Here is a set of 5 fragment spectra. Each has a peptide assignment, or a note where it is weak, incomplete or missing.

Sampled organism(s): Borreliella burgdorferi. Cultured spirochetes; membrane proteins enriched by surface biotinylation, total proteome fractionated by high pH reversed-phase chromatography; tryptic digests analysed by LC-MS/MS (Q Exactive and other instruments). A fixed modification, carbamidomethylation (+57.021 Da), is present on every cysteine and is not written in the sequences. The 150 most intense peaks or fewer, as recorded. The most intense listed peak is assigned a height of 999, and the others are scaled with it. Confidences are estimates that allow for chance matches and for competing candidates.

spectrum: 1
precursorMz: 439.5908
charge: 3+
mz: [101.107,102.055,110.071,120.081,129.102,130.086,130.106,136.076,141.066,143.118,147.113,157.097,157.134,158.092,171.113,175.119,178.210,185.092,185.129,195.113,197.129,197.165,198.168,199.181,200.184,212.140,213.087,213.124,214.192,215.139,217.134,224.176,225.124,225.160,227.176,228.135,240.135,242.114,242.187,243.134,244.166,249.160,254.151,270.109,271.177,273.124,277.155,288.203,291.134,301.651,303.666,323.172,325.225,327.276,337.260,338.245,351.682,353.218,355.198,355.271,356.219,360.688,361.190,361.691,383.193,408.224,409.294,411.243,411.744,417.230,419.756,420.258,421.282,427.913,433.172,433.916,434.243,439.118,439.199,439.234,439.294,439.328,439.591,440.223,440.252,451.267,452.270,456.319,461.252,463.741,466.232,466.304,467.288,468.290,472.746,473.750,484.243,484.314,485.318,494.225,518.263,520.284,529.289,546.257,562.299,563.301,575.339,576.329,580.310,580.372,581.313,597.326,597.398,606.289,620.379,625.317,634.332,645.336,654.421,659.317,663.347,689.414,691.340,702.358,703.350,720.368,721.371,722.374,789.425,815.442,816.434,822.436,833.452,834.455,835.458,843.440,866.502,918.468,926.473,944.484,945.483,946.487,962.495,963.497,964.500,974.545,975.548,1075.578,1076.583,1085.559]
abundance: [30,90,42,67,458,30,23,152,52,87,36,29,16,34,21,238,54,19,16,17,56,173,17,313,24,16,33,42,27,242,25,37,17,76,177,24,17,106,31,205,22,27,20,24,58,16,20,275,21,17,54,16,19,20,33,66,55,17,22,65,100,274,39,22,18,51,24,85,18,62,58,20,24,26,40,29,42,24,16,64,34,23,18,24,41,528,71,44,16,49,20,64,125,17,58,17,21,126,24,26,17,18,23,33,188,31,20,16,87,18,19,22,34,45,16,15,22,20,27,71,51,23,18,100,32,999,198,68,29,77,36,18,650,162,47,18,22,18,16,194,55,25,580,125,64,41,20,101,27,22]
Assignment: [Acetyl]-KSILINKTDSR
Reliability: probable
Calculated monoisotopic mass: 1315.7460 Da | Matched intensity: 36% | Bond coverage: 5 of 10
Interpreted peaks: y1 175.119, y5 2+ 303.666, y6 720.368, y6 2+ 360.688, y7 833.452, y7 2+ 417.230, b1 171.113, b4 484.314, b5 597.398, b6 2+ 356.219, y1-NH3 158.092, y6-H2O 702.358, y6-NH3 703.350, y6-H2O 2+ 351.682, y7-H2O 815.442, y7-NH3 816.434, y7-H2O 2+ 408.224, b2-H2O 240.135, b3-H2O 353.218, b4-H2O 466.304, b4-NH3 467.288, b5-NH3 580.372, a1 143.118, a4 456.319, prec-NH3 3+ 433.916, prec 3+ 439.591, Imm-K 101.107, y6 2+ isotope 361.190, y6 2+ 2nd isotope 361.691, b4-NH3 isotope 468.290, b4 isotope 485.318, y6 isotope 721.371, y6 2nd isotope 722.374, y7 isotope 834.455, y7 2nd isotope 835.458

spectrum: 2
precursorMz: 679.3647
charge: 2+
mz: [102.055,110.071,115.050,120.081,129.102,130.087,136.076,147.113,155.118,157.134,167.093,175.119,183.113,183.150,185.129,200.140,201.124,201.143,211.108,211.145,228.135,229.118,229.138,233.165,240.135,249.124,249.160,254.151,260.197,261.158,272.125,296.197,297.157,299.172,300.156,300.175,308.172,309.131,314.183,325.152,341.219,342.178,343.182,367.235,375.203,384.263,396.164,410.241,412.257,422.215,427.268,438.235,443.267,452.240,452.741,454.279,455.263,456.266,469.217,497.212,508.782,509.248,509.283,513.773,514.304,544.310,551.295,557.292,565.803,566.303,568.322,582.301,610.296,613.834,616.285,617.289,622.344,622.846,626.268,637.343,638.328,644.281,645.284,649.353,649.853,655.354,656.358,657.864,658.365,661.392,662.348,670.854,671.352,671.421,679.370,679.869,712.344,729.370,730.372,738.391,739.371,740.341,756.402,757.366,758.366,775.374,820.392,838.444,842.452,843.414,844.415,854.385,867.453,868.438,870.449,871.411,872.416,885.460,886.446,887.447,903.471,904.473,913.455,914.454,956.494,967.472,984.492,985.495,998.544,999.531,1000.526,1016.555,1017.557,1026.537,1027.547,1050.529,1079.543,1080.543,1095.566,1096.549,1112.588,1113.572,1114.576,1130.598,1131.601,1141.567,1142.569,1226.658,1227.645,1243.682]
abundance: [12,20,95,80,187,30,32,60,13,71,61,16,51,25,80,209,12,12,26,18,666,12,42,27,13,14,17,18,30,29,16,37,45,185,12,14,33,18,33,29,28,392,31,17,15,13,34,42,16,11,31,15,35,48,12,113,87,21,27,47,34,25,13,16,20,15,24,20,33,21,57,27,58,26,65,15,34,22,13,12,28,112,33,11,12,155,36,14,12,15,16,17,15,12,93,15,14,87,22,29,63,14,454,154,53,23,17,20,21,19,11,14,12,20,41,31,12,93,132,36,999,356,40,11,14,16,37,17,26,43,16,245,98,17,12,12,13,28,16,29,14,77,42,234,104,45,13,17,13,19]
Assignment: none found

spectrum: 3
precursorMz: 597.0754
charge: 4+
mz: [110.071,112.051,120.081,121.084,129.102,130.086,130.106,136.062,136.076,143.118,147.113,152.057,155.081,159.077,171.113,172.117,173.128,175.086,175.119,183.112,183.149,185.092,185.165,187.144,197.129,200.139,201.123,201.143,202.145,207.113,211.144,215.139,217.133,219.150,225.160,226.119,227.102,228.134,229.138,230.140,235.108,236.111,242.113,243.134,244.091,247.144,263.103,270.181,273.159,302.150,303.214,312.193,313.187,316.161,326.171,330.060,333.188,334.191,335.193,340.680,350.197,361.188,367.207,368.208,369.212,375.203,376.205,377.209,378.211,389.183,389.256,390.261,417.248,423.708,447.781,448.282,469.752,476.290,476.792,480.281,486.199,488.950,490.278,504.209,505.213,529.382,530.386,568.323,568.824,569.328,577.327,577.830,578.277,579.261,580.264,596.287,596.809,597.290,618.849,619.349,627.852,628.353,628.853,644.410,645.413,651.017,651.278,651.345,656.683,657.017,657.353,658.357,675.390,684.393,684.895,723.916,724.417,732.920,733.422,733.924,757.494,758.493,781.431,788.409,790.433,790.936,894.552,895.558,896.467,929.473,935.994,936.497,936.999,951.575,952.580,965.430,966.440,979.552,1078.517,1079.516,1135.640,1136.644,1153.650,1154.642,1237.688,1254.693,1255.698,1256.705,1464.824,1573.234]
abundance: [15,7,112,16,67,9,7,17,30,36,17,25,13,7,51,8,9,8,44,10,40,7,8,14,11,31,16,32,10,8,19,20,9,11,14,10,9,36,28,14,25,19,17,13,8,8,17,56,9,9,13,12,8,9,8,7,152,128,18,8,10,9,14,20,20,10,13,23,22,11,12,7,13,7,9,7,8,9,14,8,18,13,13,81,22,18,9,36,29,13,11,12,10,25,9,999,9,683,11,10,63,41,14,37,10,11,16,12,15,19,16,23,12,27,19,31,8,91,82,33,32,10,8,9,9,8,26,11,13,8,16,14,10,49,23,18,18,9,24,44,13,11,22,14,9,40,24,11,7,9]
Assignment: VAVFPGSFDPITW[Oxidation]GHIDLIKR as its M+1 isotope
Reliability: confident
Calculated monoisotopic mass: 2383.2689 Da | Matched intensity: 39% | Bond coverage: 17 of 20
Interpreted peaks: y1 175.119, y2 303.214, y4 529.382, y5 644.410, y6 757.494, y7 894.552, y7 2+ 447.781, y8 951.575, y8 2+ 476.290, y9 1153.650, y9 2+ 577.327, y10 1254.693, y10 2+ 627.852, y11 2+ 684.393, y12 1464.824, y12 2+ 732.920, y12 3+ 488.950, y13 2+ 790.433, y16 2+ 935.994, y17 3+ 656.683, b2 171.113, b3 270.181, b4 417.248, b7 658.357, y3-NH3 2+ 200.139, y9-H2O 1135.640, y9-H2O 2+ 568.323, y10-H2O 2+ 618.849, y11-H2O 2+ 675.390, y12-H2O 2+ 723.916, y13-H2O 2+ 781.431, a2 143.118, a4 389.256, internal PG 155.081, internal PI-CO 183.149, internal IT-CO 187.144, internal IT-H2O 197.129, internal SF-CO 207.113, internal PI 211.144, internal IT 215.139, internal VF-CO 219.150, internal SF 235.108, internal PGS 242.113, internal VF 247.144, internal FD 263.103, internal FPG 302.150, internal PIT 312.193, internal DPI 326.171, internal FPGS 389.183, internal PGSFD 504.209, Imm-H 110.071, Imm-F 120.081, Imm-F isotope 121.084, b2 isotope 172.117, y7 2+ isotope 448.282, y8 2+ isotope 476.792, internal PGSFD isotope 505.213, y4 isotope 530.386, y9-H2O 2+ isotope 568.824, y9-H2O 2+ 2nd isotope 569.328, y9 2+ isotope 577.830, y10-H2O 2+ isotope 619.349, y10 2+ isotope 628.353, y10 2+ 2nd isotope 628.853, y5 isotope 645.413, y17 3+ isotope 657.017, y17 3+ 2nd isotope 657.353, y11 2+ isotope 684.895, y12-H2O 2+ isotope 724.417, y12 2+ isotope 733.422, y12 2+ 2nd isotope 733.924, y6 isotope 758.493, y13 2+ isotope 790.936, y7 isotope 895.558, y16 2+ isotope 936.497, y16 2+ 2nd isotope 936.999, y8 isotope 952.580, y9-H2O isotope 1136.644, y9 isotope 1154.642, y10 isotope 1255.698, y10 2nd isotope 1256.705

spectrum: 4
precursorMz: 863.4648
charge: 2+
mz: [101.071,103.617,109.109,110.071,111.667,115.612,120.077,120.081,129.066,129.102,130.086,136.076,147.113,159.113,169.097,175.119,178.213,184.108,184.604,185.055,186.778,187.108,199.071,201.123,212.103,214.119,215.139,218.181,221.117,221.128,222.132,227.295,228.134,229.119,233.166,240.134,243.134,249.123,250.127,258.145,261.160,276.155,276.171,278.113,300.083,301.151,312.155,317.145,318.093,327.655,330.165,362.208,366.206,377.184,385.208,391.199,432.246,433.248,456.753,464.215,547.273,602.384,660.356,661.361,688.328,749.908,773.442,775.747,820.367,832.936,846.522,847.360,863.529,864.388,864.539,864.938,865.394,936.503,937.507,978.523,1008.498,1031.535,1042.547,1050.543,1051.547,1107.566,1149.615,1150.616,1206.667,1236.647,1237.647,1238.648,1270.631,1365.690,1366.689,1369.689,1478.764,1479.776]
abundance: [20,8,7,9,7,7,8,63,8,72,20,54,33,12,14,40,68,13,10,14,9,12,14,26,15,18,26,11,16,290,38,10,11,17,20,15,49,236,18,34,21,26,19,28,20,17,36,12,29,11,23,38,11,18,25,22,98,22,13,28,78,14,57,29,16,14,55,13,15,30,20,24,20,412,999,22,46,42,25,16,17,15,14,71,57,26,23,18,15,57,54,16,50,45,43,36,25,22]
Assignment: no reliable match

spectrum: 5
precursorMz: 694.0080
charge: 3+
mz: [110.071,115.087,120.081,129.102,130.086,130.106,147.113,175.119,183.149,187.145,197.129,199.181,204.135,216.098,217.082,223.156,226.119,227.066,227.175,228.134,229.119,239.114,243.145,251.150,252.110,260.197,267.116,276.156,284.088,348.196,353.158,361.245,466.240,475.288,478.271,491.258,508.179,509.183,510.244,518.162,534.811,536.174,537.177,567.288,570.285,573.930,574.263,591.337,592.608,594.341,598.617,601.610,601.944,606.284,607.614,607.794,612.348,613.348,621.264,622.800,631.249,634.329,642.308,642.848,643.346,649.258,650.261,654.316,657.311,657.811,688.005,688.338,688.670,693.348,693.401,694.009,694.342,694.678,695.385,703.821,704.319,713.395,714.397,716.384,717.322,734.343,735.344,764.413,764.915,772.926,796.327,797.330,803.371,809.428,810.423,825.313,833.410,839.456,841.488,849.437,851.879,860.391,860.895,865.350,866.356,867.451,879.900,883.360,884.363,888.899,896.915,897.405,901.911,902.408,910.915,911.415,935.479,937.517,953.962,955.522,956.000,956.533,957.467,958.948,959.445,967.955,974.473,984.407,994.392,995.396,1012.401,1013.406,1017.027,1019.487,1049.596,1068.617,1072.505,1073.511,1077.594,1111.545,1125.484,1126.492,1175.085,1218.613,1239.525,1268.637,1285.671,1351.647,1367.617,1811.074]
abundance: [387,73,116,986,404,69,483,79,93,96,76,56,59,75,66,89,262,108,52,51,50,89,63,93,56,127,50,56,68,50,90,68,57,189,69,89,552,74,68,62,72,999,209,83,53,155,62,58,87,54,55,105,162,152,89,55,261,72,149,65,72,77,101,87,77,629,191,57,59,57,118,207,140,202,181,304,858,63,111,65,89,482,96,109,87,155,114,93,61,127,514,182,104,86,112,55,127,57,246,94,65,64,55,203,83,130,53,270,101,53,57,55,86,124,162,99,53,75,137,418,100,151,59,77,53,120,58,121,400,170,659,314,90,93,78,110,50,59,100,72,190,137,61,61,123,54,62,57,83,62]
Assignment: [Glu->pyro-Glu]-EN[Deamidated]GDHLFSEINKTHNTIK
Reliability: confident
Calculated monoisotopic mass: 2079.0021 Da | Matched intensity: 65% | Bond coverage: 15 of 17
Interpreted peaks: y1 147.113, y2 260.197, y3 361.245, y4 475.288, y5 612.348, y6 713.395, y7 841.488, y8 2+ 478.271, y9 1068.617, y9 2+ 534.811, y11 2+ 642.848, y12 2+ 716.384, y13 2+ 772.926, b2 227.066, b3 284.088, b5 536.174, b6 649.258, b7 796.327, b8 883.360, b9 1012.401, b10 1125.484, b11 1239.525, b12 1367.617, b14 2+ 803.371, b15 2+ 860.391, b16 2+ 910.915, y1-H2O 129.102, y1-NH3 130.086, y5-H2O 594.341, y6-H2O 2+ 348.196, y8-H2O 937.517, y13-NH3 2+ 764.413, b5-H2O 518.162, b6-H2O 631.249, b8-H2O 865.350, b9-H2O 994.392, b15-NH3 2+ 851.879, b16-H2O 2+ 901.911, b16-NH3 2+ 902.408, b17-NH3 2+ 958.948, a5 508.179, a6 621.264, a9 984.407, prec-H2O 3+ 688.005, prec-NH3 3+ 688.338, prec 3+ 694.009, internal NT 216.098, internal SE 217.082, internal HL-CO 223.156, internal IN 228.134, internal TH 239.114, internal NK 243.145, internal HL 251.150, internal HN 252.110, internal THN 353.158, internal HNTI 466.240, Imm-H 110.071, Imm-F 120.081, y1-H2O isotope 130.106, a5 isotope 509.183, b5 isotope 537.177, y5 isotope 613.348, y11 2+ isotope 643.346, b6 isotope 650.261, prec-NH3 3+ isotope 688.670, y6 isotope 714.397, y13-NH3 2+ isotope 764.915, b7 isotope 797.330, b15 2+ isotope 860.895, b8-H2O isotope 866.356, b8 isotope 884.363, b16 2+ isotope 911.415, b17-NH3 2+ isotope 959.445, b9-H2O isotope 995.396, b9 isotope 1013.406, b10 isotope 1126.492